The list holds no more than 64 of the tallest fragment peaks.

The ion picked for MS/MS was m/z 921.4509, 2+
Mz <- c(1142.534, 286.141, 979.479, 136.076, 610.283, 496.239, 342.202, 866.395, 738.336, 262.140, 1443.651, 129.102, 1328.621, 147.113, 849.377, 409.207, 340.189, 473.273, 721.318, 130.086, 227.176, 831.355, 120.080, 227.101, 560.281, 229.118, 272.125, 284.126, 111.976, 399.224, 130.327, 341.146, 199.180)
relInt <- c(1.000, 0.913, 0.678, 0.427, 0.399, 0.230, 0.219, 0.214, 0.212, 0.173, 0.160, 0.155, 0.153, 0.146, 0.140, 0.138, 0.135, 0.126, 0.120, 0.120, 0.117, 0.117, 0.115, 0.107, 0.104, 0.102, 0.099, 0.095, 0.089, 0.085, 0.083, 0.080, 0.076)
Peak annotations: y1 at 147.11; y2 at 262.14; y3 at 409.21; y4 at 496.24; y5 at 610.28; y6 at 738.34; y7 at 866.40; y8 at 979.48; y9 at 1142.53; y12 at 1443.65; b3 at 286.14; b4 at 399.22; y1-H2O at 129.10; y1-NH3 at 130.09; y6-NH3 at 721.32; y7-NH3 at 849.38; int LL-CO at 199.18; int LL at 227.18; int DL at 229.12; int DLL at 342.20; immonium F at 120.08; immonium Y at 136.08
Shortlist:
#1 GDLLDSVYLQQNSFDK 99%
Modifications: none
Formula: C81H124N20O29
Monoisotopic mass: 1840.8843 Da
Precursor mass error: +1.6 ppm
Bonds covered: 11 of 15
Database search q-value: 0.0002
Protein match: V-type ATP synthase alpha chain (atpA, S6A0N7)

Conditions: Experimental condition: organism: Treponema pedis; material: cell pellet. Enzymatic digestion was performed using trypsin. Acquisition was done on Q Exactive.